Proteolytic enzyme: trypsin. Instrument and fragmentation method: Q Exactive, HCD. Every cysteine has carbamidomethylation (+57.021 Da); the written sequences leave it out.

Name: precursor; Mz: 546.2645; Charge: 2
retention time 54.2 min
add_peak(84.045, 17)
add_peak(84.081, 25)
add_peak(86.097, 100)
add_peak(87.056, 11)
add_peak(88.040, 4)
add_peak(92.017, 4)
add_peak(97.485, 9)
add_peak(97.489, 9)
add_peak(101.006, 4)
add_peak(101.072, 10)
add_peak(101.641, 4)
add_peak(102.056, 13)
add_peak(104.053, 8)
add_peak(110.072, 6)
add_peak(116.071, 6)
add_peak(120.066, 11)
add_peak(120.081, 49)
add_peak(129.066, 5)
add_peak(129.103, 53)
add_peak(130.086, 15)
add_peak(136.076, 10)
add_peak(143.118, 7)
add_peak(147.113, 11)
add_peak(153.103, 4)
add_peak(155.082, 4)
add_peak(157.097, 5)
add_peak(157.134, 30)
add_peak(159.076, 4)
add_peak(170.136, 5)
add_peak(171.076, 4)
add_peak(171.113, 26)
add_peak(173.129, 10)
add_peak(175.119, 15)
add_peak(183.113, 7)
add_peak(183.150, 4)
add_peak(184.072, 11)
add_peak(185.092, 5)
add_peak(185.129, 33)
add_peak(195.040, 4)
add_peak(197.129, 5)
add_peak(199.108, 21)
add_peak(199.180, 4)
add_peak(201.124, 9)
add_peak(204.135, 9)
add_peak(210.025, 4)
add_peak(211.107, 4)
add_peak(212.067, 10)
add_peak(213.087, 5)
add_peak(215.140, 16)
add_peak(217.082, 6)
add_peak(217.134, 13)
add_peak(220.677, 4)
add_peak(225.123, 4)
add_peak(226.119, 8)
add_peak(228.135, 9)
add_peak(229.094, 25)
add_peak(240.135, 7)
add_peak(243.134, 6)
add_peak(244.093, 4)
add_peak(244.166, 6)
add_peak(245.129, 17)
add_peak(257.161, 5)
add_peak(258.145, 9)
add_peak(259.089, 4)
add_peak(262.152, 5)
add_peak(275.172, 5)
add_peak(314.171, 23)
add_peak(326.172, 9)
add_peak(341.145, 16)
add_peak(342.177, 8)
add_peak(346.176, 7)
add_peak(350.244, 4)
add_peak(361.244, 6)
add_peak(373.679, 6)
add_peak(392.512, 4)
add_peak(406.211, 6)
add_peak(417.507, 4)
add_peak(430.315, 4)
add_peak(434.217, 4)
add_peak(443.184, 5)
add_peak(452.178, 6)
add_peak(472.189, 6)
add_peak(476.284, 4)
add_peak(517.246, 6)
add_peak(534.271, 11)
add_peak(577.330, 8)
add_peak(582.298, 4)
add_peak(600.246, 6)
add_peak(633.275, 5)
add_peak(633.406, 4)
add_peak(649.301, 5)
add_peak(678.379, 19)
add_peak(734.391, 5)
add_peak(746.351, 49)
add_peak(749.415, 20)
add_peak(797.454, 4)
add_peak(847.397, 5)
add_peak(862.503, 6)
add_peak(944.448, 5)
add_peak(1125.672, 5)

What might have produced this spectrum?
FPTPDQMQK
Assignment confidence: near certain, 99%
Alternatives: nothing close

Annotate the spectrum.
{"147.11": "y1", "275.17": "y2", "406.21": "y3", "534.27": "y4", "649.30": "y5", "746.35": "y6", "373.68": "y6(2+)", "847.40": "y7", "944.45": "y8", "245.13": "b2", "346.18": "b3", "129.10": "y1-H2O", "130.09": "y1-NH3", "257.16": "y2-H2O", "258.15": "y2-NH3", "517.25": "y4-NH3", "217.13": "a2", "341.15": "int. PDQ", "472.19": "int. PDQM", "600.25": "int. PDQMQ", "84.05": "imm(Q-NH3)", "84.08": "imm(K-NH3)", "88.04": "imm(D)", "101.07": "imm(Q)", "104.05": "imm(M)", "120.08": "imm(F)"}

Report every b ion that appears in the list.
b2 and b3.

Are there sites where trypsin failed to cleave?
Missed sites: 0.